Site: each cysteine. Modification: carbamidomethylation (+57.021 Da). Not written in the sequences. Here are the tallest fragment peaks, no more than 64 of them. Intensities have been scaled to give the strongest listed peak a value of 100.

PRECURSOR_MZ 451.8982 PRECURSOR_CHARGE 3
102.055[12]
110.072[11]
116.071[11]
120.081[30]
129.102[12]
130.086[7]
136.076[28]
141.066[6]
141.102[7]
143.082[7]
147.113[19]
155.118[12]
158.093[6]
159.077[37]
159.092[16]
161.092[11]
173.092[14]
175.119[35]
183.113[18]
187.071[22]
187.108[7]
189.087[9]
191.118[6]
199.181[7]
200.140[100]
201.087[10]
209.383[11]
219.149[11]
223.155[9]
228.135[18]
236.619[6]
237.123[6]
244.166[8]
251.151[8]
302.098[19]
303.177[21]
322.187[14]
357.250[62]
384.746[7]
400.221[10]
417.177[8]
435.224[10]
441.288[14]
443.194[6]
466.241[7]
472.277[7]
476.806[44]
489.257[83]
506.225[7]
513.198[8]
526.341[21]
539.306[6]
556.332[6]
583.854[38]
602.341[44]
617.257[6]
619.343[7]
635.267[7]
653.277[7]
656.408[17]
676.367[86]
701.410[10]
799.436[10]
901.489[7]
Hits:
1) STYTAEVLWQR: very strong, 99%
PTMs: none; Formula: C61H92N16O19; Monoisotopic mass: 1352.6725 Da; Precursor mass error: +0.2 ppm; Bonds covered: 7 of 10; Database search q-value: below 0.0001; Source protein: General stress protein 17O (H16_A3624, Q0K5P0); Location: 2-12; Taxon: Cupriavidus necator; Precursor neutral mass: 1352.673 Da
Assignments:
102.055[12] = imm. E
110.072[11] = ?
116.071[11] = ?
120.081[30] = ?
129.102[12] = ?
130.086[7] = ?
136.076[28] = imm. Y
141.066[6] = ?
141.102[7] = ?
143.082[7] = ?
147.113[19] = ?
155.118[12] = ?
158.093[6] = y1-NH3
159.077[37] = ?
159.092[16] = imm. W
161.092[11] = a2
173.092[14] = ?
175.119[35] = y1
183.113[18] = ?
187.071[22] = ?
187.108[7] = ?
189.087[9] = b2
191.118[6] = ?
199.181[7] = ?
200.140[100] = ?
201.087[10] = ?
209.383[11] = ?
219.149[11] = ?
223.155[9] = ?
228.135[18] = ?
236.619[6] = y3-NH3++
237.123[6] = ?
244.166[8] = ?
251.151[8] = ?
302.098[19] = ?
303.177[21] = y2
322.187[14] = ?
357.250[62] = ?
384.746[7] = ?
400.221[10] = ?
417.177[8] = ?
435.224[10] = ?
441.288[14] = ?
443.194[6] = ?
466.241[7] = ?
472.277[7] = ?
476.806[44] = ?
489.257[83] = y3
506.225[7] = b5-H2O
513.198[8] = ?
526.341[21] = ?
539.306[6] = ?
556.332[6] = ?
583.854[38] = ?
602.341[44] = y4
617.257[6] = ?
619.343[7] = ?
635.267[7] = b6-H2O
653.277[7] = b6
656.408[17] = ?
676.367[86] = ?
701.410[10] = y5
799.436[10] = ?
901.489[7] = y7
Likely also present: NLGFDPLK (2+), giving 147.11 is y1; 228.14 is b2; 357.25 is y3; 472.28 is y4; 619.34 is y5; 676.37 is y6

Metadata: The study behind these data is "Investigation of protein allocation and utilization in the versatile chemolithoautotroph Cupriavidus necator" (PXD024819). The analysed material came from Cupriavidus necator H16. Sample conditions: strain: H16 (DSM 428); genome: GCA_000009285.2; material: whole cells; setting: chemostat steady state; medium: minimal medium, ammonium limitation (fructose carbon source); dilution rate: 0.20 per hour. Digestion enzyme: trypsin. Peptides were fragmented with HCD and the spectra were recorded on Q Exactive HF.